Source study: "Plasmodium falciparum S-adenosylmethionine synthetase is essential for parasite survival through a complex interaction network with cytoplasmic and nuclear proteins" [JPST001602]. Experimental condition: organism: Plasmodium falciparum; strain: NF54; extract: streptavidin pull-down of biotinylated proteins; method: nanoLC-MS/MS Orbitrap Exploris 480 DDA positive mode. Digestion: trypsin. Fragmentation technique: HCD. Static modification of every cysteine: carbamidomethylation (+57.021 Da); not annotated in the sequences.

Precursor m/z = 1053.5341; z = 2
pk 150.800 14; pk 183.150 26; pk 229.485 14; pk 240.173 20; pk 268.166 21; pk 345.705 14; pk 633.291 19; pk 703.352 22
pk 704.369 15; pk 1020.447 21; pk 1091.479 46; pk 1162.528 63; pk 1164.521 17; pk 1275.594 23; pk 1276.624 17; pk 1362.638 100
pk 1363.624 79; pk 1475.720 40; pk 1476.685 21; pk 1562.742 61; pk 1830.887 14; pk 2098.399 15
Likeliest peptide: YLGPISISIAASDDFAFYR
Estimated probability: 0.90
Other possibilities: n/a
Molecular formula: C99H144N22O29 | Calculated monoisotopic mass: 2105.0470 Da | Precursor error: +3.2 ppm | Explained intensity: 58% | Bonds covered: 8 of 18 | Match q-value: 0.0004
Explained peaks: 268.166 -> int LGP; 703.352 -> y(5)+; 1020.447 -> y(8)+; 1091.479 -> y(9)+; 1162.528 -> y(10)+; 1275.594 -> y(11)+; 1362.638 -> y(12)+; 1475.720 -> y(13)+; 1562.742 -> y(14)+